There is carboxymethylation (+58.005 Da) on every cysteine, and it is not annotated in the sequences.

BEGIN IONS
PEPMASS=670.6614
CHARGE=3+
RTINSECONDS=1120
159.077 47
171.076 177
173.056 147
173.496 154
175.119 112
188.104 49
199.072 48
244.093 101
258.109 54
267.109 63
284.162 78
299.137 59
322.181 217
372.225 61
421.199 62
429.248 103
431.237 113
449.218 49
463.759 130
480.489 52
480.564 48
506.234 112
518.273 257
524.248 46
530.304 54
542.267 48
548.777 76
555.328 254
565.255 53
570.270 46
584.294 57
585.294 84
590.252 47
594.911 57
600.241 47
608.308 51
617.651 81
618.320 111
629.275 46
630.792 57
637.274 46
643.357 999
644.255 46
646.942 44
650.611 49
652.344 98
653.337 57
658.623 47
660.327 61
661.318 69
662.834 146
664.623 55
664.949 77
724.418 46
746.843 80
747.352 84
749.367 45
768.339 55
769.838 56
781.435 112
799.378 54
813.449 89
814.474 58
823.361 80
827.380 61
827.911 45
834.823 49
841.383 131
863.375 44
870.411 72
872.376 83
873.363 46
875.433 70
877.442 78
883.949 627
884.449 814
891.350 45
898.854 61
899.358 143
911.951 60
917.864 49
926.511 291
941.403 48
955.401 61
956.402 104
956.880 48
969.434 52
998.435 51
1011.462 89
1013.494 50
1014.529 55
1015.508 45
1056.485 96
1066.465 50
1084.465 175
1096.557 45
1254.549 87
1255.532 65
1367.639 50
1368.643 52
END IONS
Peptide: DGAP[Oxidation]GRP[Oxidation]GSP[Oxidation]GSP[Oxidation]GLP[Oxidation]GQIGR, 70%; else anything else, 30%
Ions assigned: b2 = 173.056; y1 = 175.119; b3 = 244.093; internal P[Oxidation]GS = 258.109; internal P[Oxidation]GL = 284.162; internal P[Oxidation]GQ = 299.137; y6^2 = 322.181; y9^2 = 463.759; y5 = 530.304; a6 = 542.267; b6 = 570.270; b13-H2O^2 = 590.252; y6 = 643.357; a9 = 799.378; y8 = 813.449; b9 = 827.380; y18-NH3^2 = 875.433; y18^2 = 883.949; y18^2 isotope = 884.449; y9 = 926.511; b12-H2O = 1066.465; b12 = 1084.465; b14 = 1254.549; b15 = 1367.639; b15 isotope = 1368.643

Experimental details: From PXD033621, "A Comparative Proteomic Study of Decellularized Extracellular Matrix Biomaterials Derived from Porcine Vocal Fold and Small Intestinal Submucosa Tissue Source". Taxonomy: Sus scrofa. Sample conditions: material: vocal fold; treatment: decellularized. Digestion protease: trypsin. MS/MS acquired on Orbitrap Fusion.